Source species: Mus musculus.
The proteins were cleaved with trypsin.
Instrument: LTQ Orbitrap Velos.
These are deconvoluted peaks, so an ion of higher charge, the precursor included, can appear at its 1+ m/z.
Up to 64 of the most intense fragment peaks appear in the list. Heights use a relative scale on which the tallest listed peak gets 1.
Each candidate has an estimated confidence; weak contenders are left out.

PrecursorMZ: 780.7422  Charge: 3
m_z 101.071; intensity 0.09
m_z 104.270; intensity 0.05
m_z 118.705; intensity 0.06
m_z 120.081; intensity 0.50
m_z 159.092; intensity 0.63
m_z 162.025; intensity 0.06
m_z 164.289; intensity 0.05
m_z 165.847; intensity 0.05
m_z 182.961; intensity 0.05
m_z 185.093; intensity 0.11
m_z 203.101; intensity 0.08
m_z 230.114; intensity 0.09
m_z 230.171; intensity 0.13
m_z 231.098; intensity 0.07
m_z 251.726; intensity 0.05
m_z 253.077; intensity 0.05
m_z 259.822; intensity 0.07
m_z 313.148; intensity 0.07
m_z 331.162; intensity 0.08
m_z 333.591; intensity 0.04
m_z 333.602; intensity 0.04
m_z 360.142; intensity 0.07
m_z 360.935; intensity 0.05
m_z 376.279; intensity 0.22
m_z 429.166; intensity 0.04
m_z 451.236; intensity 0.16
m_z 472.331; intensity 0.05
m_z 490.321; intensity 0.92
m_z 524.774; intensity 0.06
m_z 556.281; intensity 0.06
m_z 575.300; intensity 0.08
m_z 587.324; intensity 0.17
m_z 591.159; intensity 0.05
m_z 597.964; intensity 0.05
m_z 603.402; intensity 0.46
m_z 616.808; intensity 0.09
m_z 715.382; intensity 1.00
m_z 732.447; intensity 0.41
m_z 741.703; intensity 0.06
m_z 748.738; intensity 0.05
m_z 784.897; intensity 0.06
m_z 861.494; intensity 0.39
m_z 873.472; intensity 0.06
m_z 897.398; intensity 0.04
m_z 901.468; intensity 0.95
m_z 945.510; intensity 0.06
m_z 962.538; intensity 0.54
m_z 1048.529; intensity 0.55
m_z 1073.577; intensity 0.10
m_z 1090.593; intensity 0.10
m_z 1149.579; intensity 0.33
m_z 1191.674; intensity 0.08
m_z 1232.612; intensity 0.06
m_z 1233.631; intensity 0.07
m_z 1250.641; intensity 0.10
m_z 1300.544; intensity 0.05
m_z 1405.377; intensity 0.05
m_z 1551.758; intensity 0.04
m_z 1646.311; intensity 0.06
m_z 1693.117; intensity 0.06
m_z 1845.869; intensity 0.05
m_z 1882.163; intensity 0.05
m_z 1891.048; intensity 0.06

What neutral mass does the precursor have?
2339.205 Da, calculated as (m/z − 1.00728) × 3.

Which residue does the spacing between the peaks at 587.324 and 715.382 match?
Measured gap 128.058 versus residue mass 128.059: a match to glutamine (Q).

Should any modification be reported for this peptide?
Yes. Modification list: a TMT 6/10/11-plex tag on the N-terminus and a TMT 6/10/11-plex tag on K15.

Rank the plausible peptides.
  [+229.1629]-EVEQWFTTQTEELNK[+229.1629], probability 99%

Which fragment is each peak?
imm(Q) at 101.071, imm(F) at 120.081, imm(W) at 159.092, int(TT-H2O) at 185.093, int(TT) at 203.101, int(TQ) at 230.114, tag ion at 230.171, int(TE) at 231.098, int(TTQ) at 331.162, int(TEE) at 360.142, y_1 at 376.279, y_2 at 490.321, b_3 at 587.324, y_3 at 603.402, b_4 at 715.382, y_4 at 732.447, y_5 at 861.494, a_5 at 873.472, b_5 at 901.468, y_6-NH3 at 945.510, y_6 at 962.538, b_6 at 1048.529, y_7-NH3 at 1073.577, y_7 at 1090.593, b_7 at 1149.579, b_8-H2O at 1232.612, b_8 at 1250.641

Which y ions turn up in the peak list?
y1, y2, y3, y4, y5, y6 and y7.

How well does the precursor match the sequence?
The calculated value is m/z 780.7423, and the resulting error is -0.1 ppm.

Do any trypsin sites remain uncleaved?
No missed sites.

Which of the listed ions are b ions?
b3, b4, b5, b6, b7 and b8.